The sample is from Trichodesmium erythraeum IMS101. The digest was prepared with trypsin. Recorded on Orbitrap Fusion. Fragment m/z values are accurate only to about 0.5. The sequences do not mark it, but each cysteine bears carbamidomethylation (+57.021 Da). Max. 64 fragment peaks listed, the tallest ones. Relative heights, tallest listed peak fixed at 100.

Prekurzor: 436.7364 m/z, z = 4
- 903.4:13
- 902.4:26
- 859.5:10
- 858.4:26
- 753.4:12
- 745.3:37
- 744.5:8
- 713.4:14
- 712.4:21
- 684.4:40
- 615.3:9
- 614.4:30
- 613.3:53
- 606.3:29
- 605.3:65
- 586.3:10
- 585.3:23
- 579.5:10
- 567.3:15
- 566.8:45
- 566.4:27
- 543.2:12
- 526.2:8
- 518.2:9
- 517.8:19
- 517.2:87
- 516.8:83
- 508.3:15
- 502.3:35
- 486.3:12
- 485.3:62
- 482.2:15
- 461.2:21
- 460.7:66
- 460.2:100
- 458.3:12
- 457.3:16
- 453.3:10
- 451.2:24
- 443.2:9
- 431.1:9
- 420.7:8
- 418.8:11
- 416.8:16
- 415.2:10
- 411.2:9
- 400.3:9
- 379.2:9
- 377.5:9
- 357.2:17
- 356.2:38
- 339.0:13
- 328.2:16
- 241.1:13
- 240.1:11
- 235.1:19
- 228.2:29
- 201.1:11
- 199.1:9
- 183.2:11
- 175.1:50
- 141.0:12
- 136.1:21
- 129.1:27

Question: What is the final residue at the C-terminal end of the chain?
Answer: Arginine, R.

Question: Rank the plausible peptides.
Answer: RAQEQVIGTRPFADR, probability 99%

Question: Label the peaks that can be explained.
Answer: 460.2 [y8^2], 517.2 [y9^2], 605.3 [y5], 485.3 [b4], 613.3 [b5], 175.1 [y1], 356.2 [b3], 606.3 [y5 13C], 228.2 [b2], 566.4 [y10^2], 129.1 [a1], 585.3 [a5], 712.4 [b6], 328.2 [a3], 457.3 [a4], 508.3 [y4], 486.3 [b4 13C]

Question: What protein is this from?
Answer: ATP synthase gamma chain (atpG, Q112Z7), residues 34 to 48.